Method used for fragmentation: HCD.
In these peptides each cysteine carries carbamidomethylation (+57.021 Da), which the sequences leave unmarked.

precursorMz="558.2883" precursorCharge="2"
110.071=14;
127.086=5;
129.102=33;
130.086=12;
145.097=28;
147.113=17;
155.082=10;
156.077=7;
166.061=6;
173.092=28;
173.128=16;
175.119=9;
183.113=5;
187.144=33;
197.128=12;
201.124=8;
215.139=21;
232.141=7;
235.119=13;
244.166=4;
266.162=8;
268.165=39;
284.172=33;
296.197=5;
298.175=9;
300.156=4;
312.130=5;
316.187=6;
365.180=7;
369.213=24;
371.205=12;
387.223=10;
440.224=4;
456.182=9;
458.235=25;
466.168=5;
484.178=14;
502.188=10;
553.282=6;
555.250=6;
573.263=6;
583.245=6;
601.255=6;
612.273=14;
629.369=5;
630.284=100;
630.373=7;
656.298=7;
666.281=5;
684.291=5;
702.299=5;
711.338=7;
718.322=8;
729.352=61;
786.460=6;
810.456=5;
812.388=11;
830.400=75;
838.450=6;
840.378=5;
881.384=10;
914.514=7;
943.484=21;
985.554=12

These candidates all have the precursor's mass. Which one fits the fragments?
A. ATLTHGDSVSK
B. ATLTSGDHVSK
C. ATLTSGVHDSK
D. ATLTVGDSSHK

D - ATLTVGDSSHK.

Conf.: 0.99
Explained peaks:
| m/z | ion |
|---|---|
| 110.071 | Imm-H |
| 129.102 | y1-H2O |
| 130.086 | y1-NH3 |
| 145.097 | a2 |
| 147.113 | y1 |
| 155.082 | b2-H2O |
| 173.092 | b2 |
| 173.128 | internal TV-CO |
| 183.113 | internal TV-H2O |
| 187.144 | internal TL-CO |
| 197.128 | internal TL-H2O |
| 201.124 | internal TV |
| 215.139 | internal TL |
| 266.162 | y2-H2O |
| 268.165 | b3-H2O |
| 284.172 | y2 |
| 298.175 | internal TLT-H2O |
| 312.130 | internal SSH |
| 316.187 | internal TLT |
| 365.180 | y7(2+) |
| 369.213 | b4-H2O |
| 371.205 | y3 |
| 387.223 | b4 |
| 440.224 | y4-H2O |
| 458.235 | y4 |
| 555.250 | y5-H2O |
| 573.263 | y5 |
| 612.273 | y6-H2O |
| 630.284 | y6 |
| 711.338 | y7-H2O |
| 729.352 | y7 |
| 812.388 | y8-H2O |
| 830.400 | y8 |
| 943.484 | y9 |